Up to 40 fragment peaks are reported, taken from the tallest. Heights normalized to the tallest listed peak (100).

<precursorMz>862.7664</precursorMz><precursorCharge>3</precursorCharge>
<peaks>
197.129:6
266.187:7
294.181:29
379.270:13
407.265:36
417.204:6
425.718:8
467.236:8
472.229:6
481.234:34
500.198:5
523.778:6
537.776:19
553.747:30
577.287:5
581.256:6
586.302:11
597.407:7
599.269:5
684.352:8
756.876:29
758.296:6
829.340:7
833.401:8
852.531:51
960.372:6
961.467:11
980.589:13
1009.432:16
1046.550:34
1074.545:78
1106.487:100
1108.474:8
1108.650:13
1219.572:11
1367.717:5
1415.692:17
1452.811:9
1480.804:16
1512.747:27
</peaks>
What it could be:
  EGRPHGAQQLPPVIPPSSMEEAMK (prob. 90%)
Calculated mass: 2585.2730 Da
Error: +1.7 ppm
Share of listed intensity explained: 75%
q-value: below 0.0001
From protein: Uncharacterized protein (LtaPh_2719700, A0A640KKQ5)
Location: 340-363
Measured neutral mass: 2585.277 Da
Fragment ions: 197.129 -> int PV; 294.181 -> int PPV; 407.265 -> int LPPV; 417.204 -> b8++; 472.229 -> b9-H2O++; 481.234 -> b9++; 537.776 -> b10++; 553.747 -> y10++; 577.287 -> b5; 586.302 -> b11++; 756.876 -> y14++; 833.401 -> b8; 961.467 -> b9; 1009.432 -> y9; 1046.550 -> a10; 1074.545 -> b10; 1106.487 -> y10; 1219.572 -> y11; 1367.717 -> b13; 1415.692 -> y13; 1452.811 -> a14; 1480.804 -> b14; 1512.747 -> y14

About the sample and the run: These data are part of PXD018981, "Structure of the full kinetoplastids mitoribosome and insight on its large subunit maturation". Species listed for the study: Leishmania tarentolae and Trypanosoma cruzi cruzi. Protein digestion was performed with trypsin. Instrument: Q Exactive; fragmentation: HCD.